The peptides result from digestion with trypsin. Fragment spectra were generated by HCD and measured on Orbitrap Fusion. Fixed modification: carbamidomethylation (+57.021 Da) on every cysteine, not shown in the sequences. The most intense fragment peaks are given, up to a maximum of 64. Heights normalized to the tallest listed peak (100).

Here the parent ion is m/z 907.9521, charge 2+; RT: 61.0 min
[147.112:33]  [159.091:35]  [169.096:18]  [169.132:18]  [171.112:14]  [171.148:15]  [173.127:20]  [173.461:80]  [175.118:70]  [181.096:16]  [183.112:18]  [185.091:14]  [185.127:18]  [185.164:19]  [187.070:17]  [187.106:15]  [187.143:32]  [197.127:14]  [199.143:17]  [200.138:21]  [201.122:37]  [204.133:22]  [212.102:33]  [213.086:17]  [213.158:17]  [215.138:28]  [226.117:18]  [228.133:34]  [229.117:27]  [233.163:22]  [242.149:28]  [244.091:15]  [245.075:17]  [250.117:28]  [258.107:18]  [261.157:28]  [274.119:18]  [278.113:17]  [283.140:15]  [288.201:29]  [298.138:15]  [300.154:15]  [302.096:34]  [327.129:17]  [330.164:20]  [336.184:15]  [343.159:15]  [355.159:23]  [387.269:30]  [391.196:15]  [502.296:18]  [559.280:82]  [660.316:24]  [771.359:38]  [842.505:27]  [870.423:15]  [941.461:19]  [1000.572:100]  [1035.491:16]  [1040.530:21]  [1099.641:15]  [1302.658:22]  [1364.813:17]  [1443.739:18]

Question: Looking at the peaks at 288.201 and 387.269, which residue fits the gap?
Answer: Subtraction gives 99.068, which matches the residue mass of valine (V) (99.068).

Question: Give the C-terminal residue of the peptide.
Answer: Arginine, written R.

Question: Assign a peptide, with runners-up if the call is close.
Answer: DEGAGGDNVGTGGIIDVLR (0.99)

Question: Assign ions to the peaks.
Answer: 175.12 y1 +R, 288.20 y2 +L, 387.27 y3 +V, 502.30 y4 +D, 842.51 y8, 1000.57 y10 +GT, 1099.64 y11 +V, 245.08 b2 +DE, 302.10 b3 +G, 228.13 int. GGI, 258.11 int. EGA

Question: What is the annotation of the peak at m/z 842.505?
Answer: The peak at m/z 842.505 is the ion y8, which here means the last 8 residues (GGIIDVLR), charge 1+.

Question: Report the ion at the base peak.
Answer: Assignment for m/z 1000.572: y10, i.e. the last 10 residues (GTGGIIDVLR), charge 1+.